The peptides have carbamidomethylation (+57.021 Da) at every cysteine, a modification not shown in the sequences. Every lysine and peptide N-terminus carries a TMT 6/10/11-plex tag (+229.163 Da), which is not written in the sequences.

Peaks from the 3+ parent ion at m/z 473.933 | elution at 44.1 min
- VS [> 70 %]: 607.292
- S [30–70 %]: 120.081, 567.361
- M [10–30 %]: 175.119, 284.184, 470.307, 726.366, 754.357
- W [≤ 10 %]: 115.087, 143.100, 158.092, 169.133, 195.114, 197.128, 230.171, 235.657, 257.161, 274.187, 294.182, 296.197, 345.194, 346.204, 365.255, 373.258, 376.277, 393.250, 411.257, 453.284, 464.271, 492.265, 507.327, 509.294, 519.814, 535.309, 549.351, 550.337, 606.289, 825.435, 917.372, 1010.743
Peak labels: 607.29 [b3], 567.36 [y5], 120.08 [immonium F], 470.31 [y4], 754.36 [b4], 726.37 [a4], 175.12 [y1], 284.18 [y5 2+], 345.19 [b1], 197.13 [int(VP)], 550.34 [y5-NH3], 230.17 [tag ion], 235.66 [y4 2+], 294.18 [int(VPP)], 492.27 [b2], 169.13 [int(VP-CO)], 373.26 [y3], 257.16 [y2-NH3], 453.28 [y4-NH3], 393.25 [int(VPPV)], 274.19 [y2], 195.11 [int(PP)], 296.20 [int(PVV)], 158.09 [y1-NH3], 464.27 [a2]
Top hit: DFDFVPPVVR 99%
PTMs: only the fixed ones
Chemical formula: C65[13C]4H103N14[15N]O17
Monoisotopic mass: 1418.7761 Da
Bond coverage: 9 of 9
From protein: Complement C3 (C3, P01024)
Position in protein: 1245-1254
Precursor neutral mass: 1418.777 Da
Stretches of unproven order: none

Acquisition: Organism: Homo sapiens. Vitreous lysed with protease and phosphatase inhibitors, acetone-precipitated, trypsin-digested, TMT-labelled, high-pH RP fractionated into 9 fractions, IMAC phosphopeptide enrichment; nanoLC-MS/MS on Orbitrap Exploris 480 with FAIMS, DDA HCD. Sample conditions: material: vitreous humor. The digestion used trypsin. Note that the data were acquired on Orbitrap Exploris 480 with HCD fragmentation.